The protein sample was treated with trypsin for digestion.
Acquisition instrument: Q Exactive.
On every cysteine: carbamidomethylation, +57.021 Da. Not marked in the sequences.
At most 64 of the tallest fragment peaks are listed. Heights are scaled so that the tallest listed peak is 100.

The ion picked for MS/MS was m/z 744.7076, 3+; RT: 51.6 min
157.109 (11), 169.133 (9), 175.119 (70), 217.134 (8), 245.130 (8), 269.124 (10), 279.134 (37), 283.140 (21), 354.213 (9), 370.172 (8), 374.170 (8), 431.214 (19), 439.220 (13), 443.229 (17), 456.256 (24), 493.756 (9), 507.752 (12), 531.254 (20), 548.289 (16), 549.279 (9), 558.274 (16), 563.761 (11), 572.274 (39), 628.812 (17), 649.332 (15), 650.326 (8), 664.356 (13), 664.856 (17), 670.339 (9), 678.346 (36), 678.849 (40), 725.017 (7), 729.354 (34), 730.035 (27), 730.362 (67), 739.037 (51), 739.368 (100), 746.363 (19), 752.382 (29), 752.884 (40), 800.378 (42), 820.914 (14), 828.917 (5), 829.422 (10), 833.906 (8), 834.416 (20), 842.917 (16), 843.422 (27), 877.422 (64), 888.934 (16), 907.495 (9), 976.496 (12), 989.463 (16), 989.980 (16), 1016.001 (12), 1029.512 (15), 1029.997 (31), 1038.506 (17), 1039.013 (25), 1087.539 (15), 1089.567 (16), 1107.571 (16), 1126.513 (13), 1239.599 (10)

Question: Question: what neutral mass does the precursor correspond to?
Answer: By the relation M = (m/z − 1.00728) × 3, M is 2231.101 Da.

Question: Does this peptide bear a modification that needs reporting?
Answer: The answer is no.

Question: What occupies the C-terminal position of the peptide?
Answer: Arginine, i.e. R.

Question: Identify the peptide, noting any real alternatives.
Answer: RVAETGDREELVPMTPFER (confidence 99%)

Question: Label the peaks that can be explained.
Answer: 157.11 (y1-H2O), 175.12 (y1), 217.13 (int. PF-CO), 245.13 (int. PF), 374.17 (int. PFE), 439.22 (y7++), 443.23 (b8++), 456.26 (b4), 507.75 (b9++), 531.25 (y4-NH3), 548.29 (y4), 563.76 (b10-NH3++), 572.27 (b10++), 628.81 (b11++), 649.33 (y5), 650.33 (y5 isotope), 678.35 (b12++), 678.85 (b12++ isotope), 729.35 (b7), 739.04 (parent-NH3+++), 739.37 (parent-NH3+++ isotope), 752.38 (y12++), 752.88 (y12++ isotope), 829.42 (y14-H2O++), 833.91 (b15-H2O++), 834.42 (b15-NH3++), 842.92 (b15++), 843.42 (b15++ isotope), 877.42 (y7), 888.93 (y15++), 976.50 (y8), 1029.51 (b18++), 1030.00 (y18-NH3++), 1038.51 (y18++), 1039.01 (y18++ isotope), 1089.57 (y9), 1126.51 (b10-NH3), 1239.60 (b11-NH3)

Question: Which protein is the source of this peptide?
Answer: Protein similar to JAG protein (ERS007703_00328, A0A0U0QK94), residues 138 to 156; it is shared, with other genes numbering 1.

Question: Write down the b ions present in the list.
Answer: b4, b7, b8, b9, b10, b11, b12, b15 and b18.

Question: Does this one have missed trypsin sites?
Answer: Missed cleavages: 2; C-terminal to R1 and R8.

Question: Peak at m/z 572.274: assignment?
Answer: Peak at m/z 572.274, assigned b10++: the first 10 residues (RVAETGDREE), charge 2+.